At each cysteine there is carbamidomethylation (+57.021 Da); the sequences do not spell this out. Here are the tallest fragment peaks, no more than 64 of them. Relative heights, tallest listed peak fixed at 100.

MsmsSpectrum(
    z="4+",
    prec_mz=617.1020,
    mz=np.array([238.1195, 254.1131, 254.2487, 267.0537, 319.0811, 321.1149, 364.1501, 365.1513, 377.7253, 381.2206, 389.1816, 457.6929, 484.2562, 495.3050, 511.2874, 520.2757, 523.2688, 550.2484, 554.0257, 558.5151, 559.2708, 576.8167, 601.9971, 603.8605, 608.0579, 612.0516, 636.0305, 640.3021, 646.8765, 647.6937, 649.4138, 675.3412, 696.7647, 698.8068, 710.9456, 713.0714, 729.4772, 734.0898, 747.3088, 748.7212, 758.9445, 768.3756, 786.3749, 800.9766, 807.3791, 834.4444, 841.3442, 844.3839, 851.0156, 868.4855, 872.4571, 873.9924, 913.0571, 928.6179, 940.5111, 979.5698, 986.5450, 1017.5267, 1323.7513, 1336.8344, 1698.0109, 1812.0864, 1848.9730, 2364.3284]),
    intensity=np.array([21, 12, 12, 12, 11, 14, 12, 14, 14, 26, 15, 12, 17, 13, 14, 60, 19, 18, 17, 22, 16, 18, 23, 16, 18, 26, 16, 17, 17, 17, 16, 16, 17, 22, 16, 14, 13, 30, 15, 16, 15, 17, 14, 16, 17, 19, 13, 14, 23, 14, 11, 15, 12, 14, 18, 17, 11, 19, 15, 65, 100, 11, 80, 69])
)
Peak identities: {"y3": 381.2206, "y11": 1336.8344, "y13++": 800.9766, "y14": 1698.0109, "y19": 2364.3284, "b3": 364.1501, "b16++": 986.5450, "DYKI internal": 520.2757}
Likeliest peptide: TFDYKIPYTTVLRLFLLPHK
ID confidence: highly likely
PTMs: none
Formula: C121H185N27O28
Mass error: -3.8 ppm
Cleavages seen: 7 of 19
Taxon: Mus musculus
Order not shown by the fragments: F2-D3, Y4-I6, Y8-T9, T10-L16, P18-K20

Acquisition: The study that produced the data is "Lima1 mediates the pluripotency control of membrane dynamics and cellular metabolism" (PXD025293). The sample is from Mus musculus. Conditions of this sample: treatment: proximity-dependent biotinylation of Lima1 interactors; extract: anti-biotin antibody enrichment of biotinylated peptides. Cleaved with trypsin. Measurements were performed with timsTOF Pro as the instrument. Charge deconvolution was applied to those fragments whose charge was readable.